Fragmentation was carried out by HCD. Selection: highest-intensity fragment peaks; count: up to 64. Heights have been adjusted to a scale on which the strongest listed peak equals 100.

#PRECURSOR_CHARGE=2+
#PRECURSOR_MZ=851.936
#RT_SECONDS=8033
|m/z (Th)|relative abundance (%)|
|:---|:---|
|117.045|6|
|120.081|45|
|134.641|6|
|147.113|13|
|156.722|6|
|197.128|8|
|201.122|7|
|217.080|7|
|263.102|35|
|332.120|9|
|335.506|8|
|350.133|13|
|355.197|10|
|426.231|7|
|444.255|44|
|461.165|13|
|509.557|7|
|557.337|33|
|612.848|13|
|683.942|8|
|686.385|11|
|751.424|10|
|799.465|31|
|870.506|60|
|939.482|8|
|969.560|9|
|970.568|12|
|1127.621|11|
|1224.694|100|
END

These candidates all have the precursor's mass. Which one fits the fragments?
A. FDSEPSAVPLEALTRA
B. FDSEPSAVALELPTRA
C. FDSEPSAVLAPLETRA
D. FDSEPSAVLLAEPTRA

Which one? B, FDSEPSAVALELPTRA.

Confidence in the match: 0.99
Labelled peaks: 444.255 is y4 | 557.337 is y5 | 686.385 is y6 | 799.465 is y7 | 870.506 is y8 | 969.560 is y9 | 1127.621 is y11 | 1224.694 is y12 | 612.848 is y12(2+) | 263.102 is b2 | 350.133 is b3 | 332.120 is b3-H2O | 461.165 is b4-H2O | 217.080 is SE internal | 355.197 is PSAV internal | 426.231 is PSAVA internal | 120.081 is F immonium